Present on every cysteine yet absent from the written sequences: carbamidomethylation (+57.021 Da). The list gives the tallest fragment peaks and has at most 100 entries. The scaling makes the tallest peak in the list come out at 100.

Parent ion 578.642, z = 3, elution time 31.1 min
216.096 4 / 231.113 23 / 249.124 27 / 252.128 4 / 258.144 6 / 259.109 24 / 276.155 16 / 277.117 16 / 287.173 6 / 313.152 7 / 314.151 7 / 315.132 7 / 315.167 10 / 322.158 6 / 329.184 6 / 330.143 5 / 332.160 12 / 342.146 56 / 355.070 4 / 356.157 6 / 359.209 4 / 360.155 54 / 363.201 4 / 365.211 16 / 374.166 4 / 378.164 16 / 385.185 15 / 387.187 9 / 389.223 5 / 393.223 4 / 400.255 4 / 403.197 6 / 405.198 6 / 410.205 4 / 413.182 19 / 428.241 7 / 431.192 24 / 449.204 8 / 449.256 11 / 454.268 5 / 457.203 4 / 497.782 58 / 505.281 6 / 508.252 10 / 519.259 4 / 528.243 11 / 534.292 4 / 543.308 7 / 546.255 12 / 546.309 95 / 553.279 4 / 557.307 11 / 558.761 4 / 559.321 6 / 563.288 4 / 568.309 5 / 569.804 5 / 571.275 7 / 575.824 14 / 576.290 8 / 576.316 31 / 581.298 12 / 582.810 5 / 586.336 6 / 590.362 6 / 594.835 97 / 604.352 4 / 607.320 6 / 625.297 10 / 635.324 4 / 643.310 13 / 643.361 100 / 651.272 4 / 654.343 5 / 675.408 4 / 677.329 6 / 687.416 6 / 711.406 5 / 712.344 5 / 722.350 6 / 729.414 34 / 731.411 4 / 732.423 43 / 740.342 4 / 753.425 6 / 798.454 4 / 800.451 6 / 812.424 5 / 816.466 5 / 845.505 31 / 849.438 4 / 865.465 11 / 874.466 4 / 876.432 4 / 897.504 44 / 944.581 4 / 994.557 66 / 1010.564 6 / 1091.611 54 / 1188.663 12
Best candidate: EFTAPPPPPAPVKEEK (0.99)
Modifications: none | Formula: C81H124N18O24 | Monoisotopic mass: 1732.9036 Da | Intensity explained: 62% | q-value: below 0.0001 | Measured neutral mass: 1732.904 Da
Fragment matches: 276.155 is y2, 405.198 is y3, 729.414 is y6, 365.211 is y6++, 800.451 is y7, 897.504 is y8, 449.256 is y8++, 994.557 is y9, 497.782 is y9++, 1091.611 is y10, 546.309 is y10++, 1188.663 is y11, 594.835 is y11++, 643.361 is y12++, 277.117 is b2, 378.164 is b3, 449.204 is b4, 546.255 is b5, 643.310 is b6, 258.144 is y2-H2O, 387.187 is y3-H2O, 711.406 is y6-H2O, 259.109 is b2-H2O, 360.155 is b3-H2O, 431.192 is b4-H2O, 528.243 is b5-H2O, 625.297 is b6-H2O, 722.350 is b7-H2O, 249.124 is a2, 363.201 is internal APPP, 454.268 is internal PVKE, 557.307 is internal PPPPPA, 559.321 is internal PPPAPV, 590.362 is internal PPAPVK

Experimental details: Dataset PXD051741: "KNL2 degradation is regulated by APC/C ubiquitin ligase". Biological source: Arabidopsis thaliana. Conditions of this sample: extract: IgG bead affinity purification, in-gel tryptic digest. Digested with trypsin. Measurements were performed with maXis as the instrument.